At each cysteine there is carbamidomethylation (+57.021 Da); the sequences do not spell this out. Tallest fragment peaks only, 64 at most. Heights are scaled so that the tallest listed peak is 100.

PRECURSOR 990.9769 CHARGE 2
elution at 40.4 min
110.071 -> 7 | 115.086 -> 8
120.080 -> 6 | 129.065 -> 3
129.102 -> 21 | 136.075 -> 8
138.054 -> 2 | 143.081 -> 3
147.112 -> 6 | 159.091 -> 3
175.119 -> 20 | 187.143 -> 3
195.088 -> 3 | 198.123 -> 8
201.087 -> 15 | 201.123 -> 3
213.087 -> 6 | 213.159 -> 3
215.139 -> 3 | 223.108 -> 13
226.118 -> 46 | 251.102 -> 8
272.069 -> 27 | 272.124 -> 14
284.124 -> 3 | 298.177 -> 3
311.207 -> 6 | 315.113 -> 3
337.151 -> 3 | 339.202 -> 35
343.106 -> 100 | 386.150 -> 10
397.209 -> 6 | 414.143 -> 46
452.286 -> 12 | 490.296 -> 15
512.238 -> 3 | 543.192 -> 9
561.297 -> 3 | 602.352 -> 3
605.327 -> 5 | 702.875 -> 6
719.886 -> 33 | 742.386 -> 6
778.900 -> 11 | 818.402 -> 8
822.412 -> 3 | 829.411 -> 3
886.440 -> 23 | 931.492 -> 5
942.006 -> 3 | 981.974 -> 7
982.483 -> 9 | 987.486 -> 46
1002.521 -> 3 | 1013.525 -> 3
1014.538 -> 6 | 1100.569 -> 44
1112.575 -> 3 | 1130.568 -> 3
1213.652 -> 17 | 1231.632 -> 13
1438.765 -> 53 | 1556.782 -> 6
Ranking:
- SYSSPDITQAIQEEEKR, 98%
PTMs: none | Chemical formula: C83H133N23O33 | Theoretical neutral mass: 1979.9436 Da | Share of listed intensity explained: 15% | Cleavages seen: 10 of 16 | Organism: Homo sapiens | Observed mass: 1979.939 Da | Order not fixed by the main ion series: S1-Y2, P5-I7, Q12-E13, E14-K16
Fragment annotation: 136.075 Y immonium, 175.119 y1, 223.108 a2, 251.102 b2, 561.297 y4, 778.900 y13++, 818.402 y6, 822.412 y14++, 931.492 y7, 981.974 precursor-H2O++, 982.483 precursor-NH3++, 1002.521 y8, 1112.575 y9-H2O, 1130.568 y9, 1231.632 y10, 1556.782 y13

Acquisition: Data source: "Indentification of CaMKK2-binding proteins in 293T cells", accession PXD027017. This sample is of Homo sapiens origin. Recorded for this sample: strain: HEK293T; material: cells; genotype: overexpression of Flag-CaMKK2; treatment: pull-down with bait Flag-CaMKK2; extract: anti-Flag immunoprecipitate. Enzyme used for proteolysis: trypsin. The peptide ions were fragmented by HCD; the mass spectrometer was Q Exactive.